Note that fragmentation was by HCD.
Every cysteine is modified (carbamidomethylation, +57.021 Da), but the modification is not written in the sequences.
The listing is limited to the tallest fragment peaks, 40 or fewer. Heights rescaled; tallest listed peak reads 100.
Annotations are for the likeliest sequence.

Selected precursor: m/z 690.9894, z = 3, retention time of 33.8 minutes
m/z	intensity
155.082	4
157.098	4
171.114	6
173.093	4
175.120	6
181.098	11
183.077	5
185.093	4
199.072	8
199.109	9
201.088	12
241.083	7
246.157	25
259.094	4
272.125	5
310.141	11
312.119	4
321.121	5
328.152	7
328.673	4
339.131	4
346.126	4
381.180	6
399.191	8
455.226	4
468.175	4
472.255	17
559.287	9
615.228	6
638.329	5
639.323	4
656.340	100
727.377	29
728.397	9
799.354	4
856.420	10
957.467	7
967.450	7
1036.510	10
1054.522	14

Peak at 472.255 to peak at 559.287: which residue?
The gap is 87.032, which matches serine (S), residue mass 87.032.

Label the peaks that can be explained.
175.120 [y1+] | 246.157 [y2+] | 472.255 [y4+] | 559.287 [y5+] | 656.340 [y6+] | 328.673 [y6++] | 727.377 [y7+] | 856.420 [y8+] | 957.467 [y9+] | 1054.522 [y10+] | 201.088 [b2+] | 455.226 [y4-NH3+] | 638.329 [y6-H2O+] | 1036.510 [y10-H2O+] | 183.077 [b2-H2O+] | 615.228 [b6-H2O+] | 799.354 [b8-H2O+] | 173.093 [a2+] | 157.098 [int. PS-CO] | 171.114 [int. PT-CO] | 181.098 [int. PT-H2O] | 185.093 [int. PS] | 199.109 [int. PT] | 241.083 [int. EE-H2O] | 259.094 [int. EE] | 272.125 [int. AEA] | 310.141 [int. PTE-H2O] | 328.152 [int. PTE] | 346.126 [int. SEE] | 399.191 [int. EAPT]

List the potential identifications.
1. EASSEELAEAPTEAPSPEAR (99%)